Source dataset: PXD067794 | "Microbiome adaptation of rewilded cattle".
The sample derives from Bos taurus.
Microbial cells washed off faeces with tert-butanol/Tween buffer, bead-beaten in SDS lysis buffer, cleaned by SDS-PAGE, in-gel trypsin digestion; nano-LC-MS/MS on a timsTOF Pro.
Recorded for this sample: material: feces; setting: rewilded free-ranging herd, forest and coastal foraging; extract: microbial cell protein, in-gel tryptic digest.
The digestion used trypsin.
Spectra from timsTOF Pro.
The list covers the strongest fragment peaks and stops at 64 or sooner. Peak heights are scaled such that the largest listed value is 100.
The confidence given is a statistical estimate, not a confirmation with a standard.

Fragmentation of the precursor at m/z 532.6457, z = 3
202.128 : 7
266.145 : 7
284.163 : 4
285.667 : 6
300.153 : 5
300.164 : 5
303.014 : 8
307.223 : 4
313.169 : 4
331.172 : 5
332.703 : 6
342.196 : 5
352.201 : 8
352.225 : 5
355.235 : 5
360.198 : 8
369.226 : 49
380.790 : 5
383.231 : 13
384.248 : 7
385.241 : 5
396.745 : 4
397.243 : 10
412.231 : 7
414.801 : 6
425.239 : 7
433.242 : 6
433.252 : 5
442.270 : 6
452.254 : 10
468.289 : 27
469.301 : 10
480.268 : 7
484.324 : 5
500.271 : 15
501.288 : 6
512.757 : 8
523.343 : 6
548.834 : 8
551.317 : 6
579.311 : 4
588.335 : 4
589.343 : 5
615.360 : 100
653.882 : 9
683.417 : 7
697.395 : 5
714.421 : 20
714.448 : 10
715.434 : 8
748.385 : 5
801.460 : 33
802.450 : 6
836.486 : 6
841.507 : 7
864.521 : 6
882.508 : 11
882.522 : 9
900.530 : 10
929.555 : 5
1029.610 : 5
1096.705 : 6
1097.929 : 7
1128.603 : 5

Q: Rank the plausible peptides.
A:
1. AEVLSPVVSVFVPPR, 99%

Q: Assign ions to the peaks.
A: 369.226 is y3; 468.289 is y4; 615.360 is y5; 714.421 is y6; 801.460 is y7; 900.530 is y8; 548.834 is y10(2+); 300.153 is b3; 500.271 is b5; 882.508 is b9; 352.201 is y3-NH3; 697.395 is y6-NH3; 882.522 is y8-H2O; 579.311 is b6-H2O; 284.163 is internal SPV; 383.231 is internal SPVV; 385.241 is internal VVSV; 397.243 is internal VLSP; 433.242 is internal VSVF

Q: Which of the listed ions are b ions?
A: b3, b5 and b9.